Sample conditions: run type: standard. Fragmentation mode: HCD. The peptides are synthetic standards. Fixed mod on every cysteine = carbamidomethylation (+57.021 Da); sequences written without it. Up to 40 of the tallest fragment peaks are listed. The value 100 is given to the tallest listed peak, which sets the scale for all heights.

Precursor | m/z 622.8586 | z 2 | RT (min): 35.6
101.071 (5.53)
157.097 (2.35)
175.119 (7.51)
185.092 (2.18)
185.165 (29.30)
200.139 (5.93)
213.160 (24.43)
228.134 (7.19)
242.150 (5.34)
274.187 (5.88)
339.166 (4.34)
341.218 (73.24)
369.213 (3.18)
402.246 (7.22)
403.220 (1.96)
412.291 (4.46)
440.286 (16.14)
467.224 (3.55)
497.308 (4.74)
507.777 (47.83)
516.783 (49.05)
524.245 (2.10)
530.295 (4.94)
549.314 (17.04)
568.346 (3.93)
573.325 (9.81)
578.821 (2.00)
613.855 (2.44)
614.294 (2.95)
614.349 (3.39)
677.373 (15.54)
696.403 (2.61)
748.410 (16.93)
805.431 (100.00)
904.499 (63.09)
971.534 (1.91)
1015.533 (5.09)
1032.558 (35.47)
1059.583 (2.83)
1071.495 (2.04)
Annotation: 175.119 [y1 +R]; 274.187 [y2 +V]; 402.246 [y3 +Q]; 549.314 [y4 +F]; 677.373 [y5 +Q]; 748.410 [y6 +A]; 805.431 [y7 +G]; 403.220 [y7^2]; 904.499 [y8 +V]; 1032.558 [y9 +Q]; 516.783 [y9^2]; 573.325 [y10^2 +I]; 213.160 [b2 +VI]; 341.218 [b3 +Q]; 440.286 [b4 +V]; 497.308 [b5 +G]; 568.346 [b6 +A]; 696.403 [b7 +Q]; 971.534 [b9 +FQ]; 1015.533 [y9-NH3]; 185.165 [a2]; 412.291 [a4]; 613.855 [parent-H2O^2]; 614.349 [parent-NH3^2]; 157.097 [internal-VG]; 200.139 [internal-QV-CO]; 228.134 [internal-QV]; 242.150 [internal-IQ]; 101.071 [Q immonium]
Best hit: VIQVGAQFQVR
Probability correct: 99%
Modified residues: none | Elemental formula: C56H93N17O15 | Calculated monoisotopic mass: 1243.7037 Da | Intensity explained: 87% | Bonds covered: 10 of 10 | Observed mass: 1243.703 Da | Residues whose order the peaks leave open: none